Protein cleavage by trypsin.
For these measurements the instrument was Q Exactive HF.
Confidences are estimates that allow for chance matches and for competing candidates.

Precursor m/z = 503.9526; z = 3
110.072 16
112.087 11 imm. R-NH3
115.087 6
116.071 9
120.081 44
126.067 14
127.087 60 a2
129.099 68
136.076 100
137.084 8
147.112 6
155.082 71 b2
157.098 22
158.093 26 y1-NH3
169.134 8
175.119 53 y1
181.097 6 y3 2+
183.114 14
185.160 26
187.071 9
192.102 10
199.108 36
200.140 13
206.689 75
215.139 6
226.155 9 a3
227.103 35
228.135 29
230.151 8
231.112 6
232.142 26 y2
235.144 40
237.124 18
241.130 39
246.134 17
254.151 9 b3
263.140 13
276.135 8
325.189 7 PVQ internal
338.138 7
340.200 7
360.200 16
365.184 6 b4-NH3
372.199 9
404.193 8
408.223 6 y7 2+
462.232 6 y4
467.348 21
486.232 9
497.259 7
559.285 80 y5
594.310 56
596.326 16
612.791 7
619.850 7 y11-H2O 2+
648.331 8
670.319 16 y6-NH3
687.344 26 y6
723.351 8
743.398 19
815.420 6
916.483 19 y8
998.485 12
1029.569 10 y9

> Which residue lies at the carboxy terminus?
R, arginine.

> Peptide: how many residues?
Peptide length = 14 residues.

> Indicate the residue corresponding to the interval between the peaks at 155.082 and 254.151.
The step is 99.069; valine (V) has residue mass 99.068 and matches it.

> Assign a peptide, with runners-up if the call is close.
GPVQVLTKQPTEGR
ID confidence: 99%

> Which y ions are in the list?
y1, y2, y3, y4, y5, y6, y7, y8 and y9.